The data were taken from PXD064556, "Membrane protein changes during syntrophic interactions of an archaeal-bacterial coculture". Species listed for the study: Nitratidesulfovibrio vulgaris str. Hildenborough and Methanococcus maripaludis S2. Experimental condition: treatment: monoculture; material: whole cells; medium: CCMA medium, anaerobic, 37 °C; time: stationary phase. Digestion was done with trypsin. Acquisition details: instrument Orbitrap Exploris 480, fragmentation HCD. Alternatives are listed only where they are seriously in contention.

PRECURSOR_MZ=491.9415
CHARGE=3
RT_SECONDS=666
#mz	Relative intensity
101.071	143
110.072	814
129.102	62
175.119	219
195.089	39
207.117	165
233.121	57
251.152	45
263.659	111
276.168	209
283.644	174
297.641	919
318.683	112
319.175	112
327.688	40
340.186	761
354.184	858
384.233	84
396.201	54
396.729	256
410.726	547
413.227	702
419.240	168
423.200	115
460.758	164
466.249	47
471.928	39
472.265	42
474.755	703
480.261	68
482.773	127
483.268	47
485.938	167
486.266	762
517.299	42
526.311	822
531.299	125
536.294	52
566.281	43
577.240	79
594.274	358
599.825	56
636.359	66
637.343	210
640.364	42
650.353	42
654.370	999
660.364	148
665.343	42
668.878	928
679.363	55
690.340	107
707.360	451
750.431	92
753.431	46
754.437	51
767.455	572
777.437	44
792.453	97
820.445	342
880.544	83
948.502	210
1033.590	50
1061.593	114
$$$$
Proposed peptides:
1. HGRNEILQIHTR (prob. 99%)
Modified residues: none; Calculated mass: 1472.7960 Da; Cleavages seen: 10 of 11; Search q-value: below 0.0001; Protein match: CDC48 cell division cycle protein family member (MMP0176, Q6M0U2); Protein positions: 348-359; Species: Methanococcus maripaludis
Matched peaks: {"101.071": "imm. Q", "110.072": "imm. H", "175.119": "y1", "195.089": "b2", "207.117": "y3^2", "233.121": "b4^2", "251.152": "IH internal", "263.659": "y4^2", "276.168": "y2", "297.641": "b5^2", "318.683": "y5-H2O^2", "319.175": "y5-NH3^2", "327.688": "y5^2", "354.184": "b6^2", "384.233": "y6^2", "396.201": "y3-NH3", "410.726": "b7^2", "413.227": "y3", "474.755": "b8^2", "480.261": "QIHT internal", "485.938": "parent-H2O^3", "486.266": "parent-NH3^3", "526.311": "y4", "531.299": "b9^2", "566.281": "a5", "594.274": "b5", "599.825": "b10^2", "636.359": "y5-H2O", "637.343": "y5-NH3", "640.364": "y10^2", "650.353": "b11^2", "654.370": "y5", "660.364": "y11-NH3^2", "668.878": "y11^2", "679.363": "a6", "690.340": "b6-NH3", "707.360": "b6", "750.431": "y6-NH3", "767.455": "y6", "792.453": "a7", "820.445": "b7", "880.544": "y7", "948.502": "b8", "1033.590": "a9", "1061.593": "b9"}